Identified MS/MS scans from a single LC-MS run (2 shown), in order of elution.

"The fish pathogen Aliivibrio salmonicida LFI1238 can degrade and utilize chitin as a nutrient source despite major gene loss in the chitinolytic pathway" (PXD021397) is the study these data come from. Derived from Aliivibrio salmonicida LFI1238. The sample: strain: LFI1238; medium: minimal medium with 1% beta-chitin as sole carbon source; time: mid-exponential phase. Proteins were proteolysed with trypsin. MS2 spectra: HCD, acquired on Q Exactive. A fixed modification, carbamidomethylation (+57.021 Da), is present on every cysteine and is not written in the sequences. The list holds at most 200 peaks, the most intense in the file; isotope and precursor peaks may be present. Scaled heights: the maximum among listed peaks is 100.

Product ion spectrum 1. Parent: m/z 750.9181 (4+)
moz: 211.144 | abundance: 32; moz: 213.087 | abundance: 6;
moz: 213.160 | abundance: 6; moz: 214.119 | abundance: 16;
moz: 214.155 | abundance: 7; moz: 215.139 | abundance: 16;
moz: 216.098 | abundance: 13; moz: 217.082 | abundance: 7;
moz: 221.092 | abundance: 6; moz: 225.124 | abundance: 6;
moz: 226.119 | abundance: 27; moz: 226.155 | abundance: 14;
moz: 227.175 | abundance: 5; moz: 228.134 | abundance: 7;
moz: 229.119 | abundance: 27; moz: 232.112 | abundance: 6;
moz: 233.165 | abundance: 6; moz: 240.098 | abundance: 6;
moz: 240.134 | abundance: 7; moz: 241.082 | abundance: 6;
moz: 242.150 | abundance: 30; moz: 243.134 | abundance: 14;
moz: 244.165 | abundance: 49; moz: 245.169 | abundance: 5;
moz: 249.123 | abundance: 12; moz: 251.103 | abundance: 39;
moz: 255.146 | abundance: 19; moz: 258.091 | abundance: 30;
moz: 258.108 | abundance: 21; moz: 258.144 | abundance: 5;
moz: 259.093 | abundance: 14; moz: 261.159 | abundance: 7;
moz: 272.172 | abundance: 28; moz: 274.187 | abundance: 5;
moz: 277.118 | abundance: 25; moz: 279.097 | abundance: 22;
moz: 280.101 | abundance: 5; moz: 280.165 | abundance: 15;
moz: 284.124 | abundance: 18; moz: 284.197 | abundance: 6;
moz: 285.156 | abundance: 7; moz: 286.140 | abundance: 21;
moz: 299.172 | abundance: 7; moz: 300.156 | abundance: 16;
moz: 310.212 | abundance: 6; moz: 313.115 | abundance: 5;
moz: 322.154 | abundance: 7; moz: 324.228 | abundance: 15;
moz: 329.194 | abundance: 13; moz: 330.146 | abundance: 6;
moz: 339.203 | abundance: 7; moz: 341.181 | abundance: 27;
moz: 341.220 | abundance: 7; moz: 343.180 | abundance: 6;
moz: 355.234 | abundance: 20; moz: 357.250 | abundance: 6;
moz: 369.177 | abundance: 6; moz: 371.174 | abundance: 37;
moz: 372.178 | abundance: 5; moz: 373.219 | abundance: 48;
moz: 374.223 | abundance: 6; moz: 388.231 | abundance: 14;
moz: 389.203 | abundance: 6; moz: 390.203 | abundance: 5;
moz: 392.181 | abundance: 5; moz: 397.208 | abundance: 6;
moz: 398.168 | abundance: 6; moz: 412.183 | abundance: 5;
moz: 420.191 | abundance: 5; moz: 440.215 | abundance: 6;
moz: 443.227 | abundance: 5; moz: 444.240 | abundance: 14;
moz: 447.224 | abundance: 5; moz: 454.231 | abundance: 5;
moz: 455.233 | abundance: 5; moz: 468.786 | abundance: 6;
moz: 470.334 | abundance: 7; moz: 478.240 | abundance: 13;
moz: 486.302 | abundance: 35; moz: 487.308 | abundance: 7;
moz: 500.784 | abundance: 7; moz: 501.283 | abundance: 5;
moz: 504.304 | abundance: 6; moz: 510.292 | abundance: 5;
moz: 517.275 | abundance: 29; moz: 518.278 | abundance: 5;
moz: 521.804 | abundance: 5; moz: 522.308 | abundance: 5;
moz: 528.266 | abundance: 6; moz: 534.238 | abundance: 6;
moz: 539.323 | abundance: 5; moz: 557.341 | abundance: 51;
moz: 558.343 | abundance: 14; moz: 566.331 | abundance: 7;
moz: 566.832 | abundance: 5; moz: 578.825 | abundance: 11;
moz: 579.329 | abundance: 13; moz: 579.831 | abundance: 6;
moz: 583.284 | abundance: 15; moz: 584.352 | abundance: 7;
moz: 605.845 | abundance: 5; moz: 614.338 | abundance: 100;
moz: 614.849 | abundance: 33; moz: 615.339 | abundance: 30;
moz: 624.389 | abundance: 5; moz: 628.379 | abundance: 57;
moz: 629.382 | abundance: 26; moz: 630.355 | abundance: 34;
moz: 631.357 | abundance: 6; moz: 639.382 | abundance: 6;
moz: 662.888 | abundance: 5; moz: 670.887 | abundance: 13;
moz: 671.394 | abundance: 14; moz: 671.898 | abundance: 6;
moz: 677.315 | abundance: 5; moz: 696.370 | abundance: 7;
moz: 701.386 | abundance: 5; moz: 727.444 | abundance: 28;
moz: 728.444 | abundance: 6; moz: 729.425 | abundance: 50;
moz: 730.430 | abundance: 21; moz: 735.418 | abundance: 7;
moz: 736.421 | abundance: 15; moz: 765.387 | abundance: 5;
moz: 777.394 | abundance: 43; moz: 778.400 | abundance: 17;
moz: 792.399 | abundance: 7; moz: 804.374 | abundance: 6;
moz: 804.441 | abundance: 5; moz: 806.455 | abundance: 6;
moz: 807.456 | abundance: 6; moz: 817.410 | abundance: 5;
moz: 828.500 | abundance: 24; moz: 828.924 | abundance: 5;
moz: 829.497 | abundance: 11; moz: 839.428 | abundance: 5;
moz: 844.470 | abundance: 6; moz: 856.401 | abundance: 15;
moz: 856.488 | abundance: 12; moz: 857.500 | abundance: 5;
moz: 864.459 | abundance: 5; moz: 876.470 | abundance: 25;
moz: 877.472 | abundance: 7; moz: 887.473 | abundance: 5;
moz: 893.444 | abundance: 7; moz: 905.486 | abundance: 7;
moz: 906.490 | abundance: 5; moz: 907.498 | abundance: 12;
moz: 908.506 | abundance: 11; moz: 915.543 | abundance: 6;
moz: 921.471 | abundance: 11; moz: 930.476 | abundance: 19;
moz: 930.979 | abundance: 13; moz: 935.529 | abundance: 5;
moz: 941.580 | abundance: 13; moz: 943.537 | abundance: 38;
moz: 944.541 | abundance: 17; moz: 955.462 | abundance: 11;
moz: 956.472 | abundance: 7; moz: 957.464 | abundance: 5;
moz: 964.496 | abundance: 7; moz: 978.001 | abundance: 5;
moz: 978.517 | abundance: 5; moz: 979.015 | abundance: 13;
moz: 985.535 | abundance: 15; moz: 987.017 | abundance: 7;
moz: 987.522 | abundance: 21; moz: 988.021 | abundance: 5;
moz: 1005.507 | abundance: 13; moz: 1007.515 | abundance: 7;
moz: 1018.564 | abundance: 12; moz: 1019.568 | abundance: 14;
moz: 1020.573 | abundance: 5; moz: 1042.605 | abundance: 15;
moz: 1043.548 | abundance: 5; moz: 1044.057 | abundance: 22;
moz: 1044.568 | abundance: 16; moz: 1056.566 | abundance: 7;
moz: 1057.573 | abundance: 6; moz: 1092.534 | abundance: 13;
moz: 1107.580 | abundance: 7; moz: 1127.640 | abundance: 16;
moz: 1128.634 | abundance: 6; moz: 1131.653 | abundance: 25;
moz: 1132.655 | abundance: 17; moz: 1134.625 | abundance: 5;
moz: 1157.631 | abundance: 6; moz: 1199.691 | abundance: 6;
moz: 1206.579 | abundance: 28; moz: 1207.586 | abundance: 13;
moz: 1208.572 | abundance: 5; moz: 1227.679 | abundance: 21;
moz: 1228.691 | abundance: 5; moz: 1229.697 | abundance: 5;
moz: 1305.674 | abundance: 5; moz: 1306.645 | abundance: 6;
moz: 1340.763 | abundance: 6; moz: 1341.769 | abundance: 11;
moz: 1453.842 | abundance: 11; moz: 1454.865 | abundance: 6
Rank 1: GYSGIRPLVVNALIQLVNSEVYPCIPK via the M+1 peak, 98%
Mods: only the fixed ones | Formula: C137H223N35O38S | Protein: Histidine ammonia-lyase (hutH, B6ERX8) | Position in protein: 111-137 | Observed mass: 2999.643 Da (M+1 peak)
Annotation: 221.092: b2; 226.155: y2-18; 240.134: internal SGI-18; 244.165: y2; 245.169: y2 iso1; 258.144: internal SGI; 285.156: internal VNA; 299.172: internal NAL; 310.212: internal PLV; 341.220: internal QLV; 355.234: internal LIQ; 357.250: y3; 371.174: internal PCI; 372.178: internal PCI iso1; 389.203: y6^2+; 392.181: internal EVY; 517.275: y4; 518.278: y4 iso1; 521.804: b10^2+; 522.308: b10^2+ iso1; 534.238: internal YPCI; 578.825: b11^2+; 579.329: b11^2+ iso1; 579.831: b11^2+ iso2; 614.338: y5; 615.339: y5 iso1; 670.887: b13^2+; 671.394: b13^2+ iso1; 671.898: b13^2+ iso2; 765.387: y13-17^2+; 777.394: y6; 778.400: y6 iso1; 844.470: b8; 876.470: y7; 877.472: y7 iso1; 915.543: a9; 943.537: b9; 944.541: b9 iso1; 1005.507: y8; 1042.605: b10; 1092.534: y9; 1199.691: a12; 1206.579: y10; 1207.586: y10 iso1; 1227.679: b12; 1228.691: b12 iso1; 1229.697: b12 iso2; 1340.763: b13; 1341.769: b13 iso1; 1453.842: b14

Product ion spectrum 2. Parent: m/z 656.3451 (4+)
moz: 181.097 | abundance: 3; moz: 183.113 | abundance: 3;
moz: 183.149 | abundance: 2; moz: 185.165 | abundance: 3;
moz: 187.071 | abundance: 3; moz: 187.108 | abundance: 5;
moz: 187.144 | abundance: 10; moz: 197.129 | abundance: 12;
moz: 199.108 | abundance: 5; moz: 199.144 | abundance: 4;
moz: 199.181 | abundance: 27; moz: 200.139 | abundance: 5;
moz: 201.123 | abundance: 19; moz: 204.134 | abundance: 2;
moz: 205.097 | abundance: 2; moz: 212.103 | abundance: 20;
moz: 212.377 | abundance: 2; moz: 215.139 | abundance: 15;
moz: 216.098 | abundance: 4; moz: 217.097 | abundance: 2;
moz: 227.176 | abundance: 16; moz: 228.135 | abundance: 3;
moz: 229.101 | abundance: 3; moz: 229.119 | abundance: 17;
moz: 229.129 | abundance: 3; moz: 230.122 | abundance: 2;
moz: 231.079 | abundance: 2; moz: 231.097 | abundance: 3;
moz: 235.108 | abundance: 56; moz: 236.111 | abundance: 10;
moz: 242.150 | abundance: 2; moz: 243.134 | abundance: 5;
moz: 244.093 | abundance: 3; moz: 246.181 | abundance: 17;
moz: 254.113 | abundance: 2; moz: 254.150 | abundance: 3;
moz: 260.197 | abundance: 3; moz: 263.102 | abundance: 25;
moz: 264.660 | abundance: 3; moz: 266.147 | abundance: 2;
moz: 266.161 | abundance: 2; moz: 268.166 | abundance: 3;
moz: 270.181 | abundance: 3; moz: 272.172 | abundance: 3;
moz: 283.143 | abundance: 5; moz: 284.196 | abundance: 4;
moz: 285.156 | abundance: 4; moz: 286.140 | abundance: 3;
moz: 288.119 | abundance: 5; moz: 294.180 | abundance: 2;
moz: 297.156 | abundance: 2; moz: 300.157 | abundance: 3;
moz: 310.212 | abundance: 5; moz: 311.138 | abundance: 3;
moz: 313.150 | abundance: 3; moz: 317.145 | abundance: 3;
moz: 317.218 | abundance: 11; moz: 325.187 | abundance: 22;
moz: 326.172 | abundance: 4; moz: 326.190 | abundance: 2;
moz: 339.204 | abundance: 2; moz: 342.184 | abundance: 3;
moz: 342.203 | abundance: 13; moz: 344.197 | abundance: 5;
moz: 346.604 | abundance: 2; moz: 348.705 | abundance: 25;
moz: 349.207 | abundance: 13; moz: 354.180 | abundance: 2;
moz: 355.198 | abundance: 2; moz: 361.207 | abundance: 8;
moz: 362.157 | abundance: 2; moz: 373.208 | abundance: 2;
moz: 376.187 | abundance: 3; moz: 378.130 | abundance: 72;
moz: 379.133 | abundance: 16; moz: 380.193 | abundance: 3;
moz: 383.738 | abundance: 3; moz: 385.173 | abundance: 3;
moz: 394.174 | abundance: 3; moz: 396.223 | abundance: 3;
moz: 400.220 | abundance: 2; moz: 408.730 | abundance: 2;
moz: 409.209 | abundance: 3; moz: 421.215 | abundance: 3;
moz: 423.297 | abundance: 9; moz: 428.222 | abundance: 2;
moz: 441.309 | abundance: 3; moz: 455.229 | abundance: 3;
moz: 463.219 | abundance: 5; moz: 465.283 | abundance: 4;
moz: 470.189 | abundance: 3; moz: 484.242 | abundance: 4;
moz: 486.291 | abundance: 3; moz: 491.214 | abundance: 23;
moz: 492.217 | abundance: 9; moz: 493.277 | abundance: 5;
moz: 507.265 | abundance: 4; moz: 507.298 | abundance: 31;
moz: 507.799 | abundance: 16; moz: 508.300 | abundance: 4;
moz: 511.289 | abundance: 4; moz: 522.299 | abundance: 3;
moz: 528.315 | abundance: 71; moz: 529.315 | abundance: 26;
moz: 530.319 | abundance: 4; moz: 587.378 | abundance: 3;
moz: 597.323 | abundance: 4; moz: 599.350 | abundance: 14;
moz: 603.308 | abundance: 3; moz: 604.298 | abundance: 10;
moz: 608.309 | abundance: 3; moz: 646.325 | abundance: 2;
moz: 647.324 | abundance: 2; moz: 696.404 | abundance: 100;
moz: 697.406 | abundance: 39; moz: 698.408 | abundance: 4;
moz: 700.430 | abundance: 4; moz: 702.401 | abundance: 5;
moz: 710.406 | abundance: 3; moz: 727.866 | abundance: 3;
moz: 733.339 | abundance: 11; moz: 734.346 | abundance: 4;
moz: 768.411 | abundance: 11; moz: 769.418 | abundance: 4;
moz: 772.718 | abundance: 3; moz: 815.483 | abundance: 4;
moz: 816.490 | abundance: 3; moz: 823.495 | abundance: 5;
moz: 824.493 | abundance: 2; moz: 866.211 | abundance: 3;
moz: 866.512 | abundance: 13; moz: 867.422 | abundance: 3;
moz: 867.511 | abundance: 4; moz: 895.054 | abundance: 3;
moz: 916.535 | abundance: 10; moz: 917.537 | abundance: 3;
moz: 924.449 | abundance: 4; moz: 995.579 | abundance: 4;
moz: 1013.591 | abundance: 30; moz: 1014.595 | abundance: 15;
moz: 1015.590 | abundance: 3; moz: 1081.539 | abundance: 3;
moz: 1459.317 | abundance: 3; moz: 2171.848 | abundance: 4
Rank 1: DFDLIEPVFYTTSQVGIPAPNLGK via the M+1 peak, 90%
Mods: none | Formula: C122H185N27O37 | Protein: Aspartate-semialdehyde dehydrogenase (asd, B6EIH6) | Position in protein: 25-48 | Observed mass: 2621.351 Da (M+1 peak)
Annotation: 187.108: y2-17; 197.129: internal PV; 199.181: internal LI-28; 200.139: internal QV-28; 201.123: internal DL-28; 204.134: y2; 212.103: internal PN; 215.139: internal IE-28; 216.098: internal SQ; 227.176: internal LI; 228.135: internal QV; 229.119: internal DL; 230.122: internal DL iso1; 235.108: a2; 236.111: a2 iso1; 243.134: internal IE; 263.102: b2; 264.660: y5^2+; 266.147: internal PAP; 268.166: internal GIP; 270.181: internal VGI; 283.143: internal FY-28; 285.156: internal QVG; 311.138: internal FY; 317.145: internal TSQ; 317.218: y3; 325.187: internal PNL; 326.172: internal EPV; 326.190: internal PNL iso1; 339.204: internal GIPA; 342.203: internal DLI; 344.197: internal PVF; 348.705: y7^2+; 349.207: y7^2+ iso1; 376.187: internal FDL; 378.130: b3; 379.133: b3 iso1; 380.193: internal PAPN; 396.223: internal APNL; 463.219: a4; 491.214: b4; 492.217: b4 iso1; 493.277: internal PAPNL; 511.289: y5-17; 528.315: y5; 529.315: y5 iso1; 530.319: y5 iso2; 599.350: y6; 604.298: b5; 608.309: internal PVFYT; 696.404: y7; 697.406: y7 iso1; 698.408: y7 iso2; 733.339: b6; 734.346: b6 iso1; 866.512: y9; 867.511: y9 iso1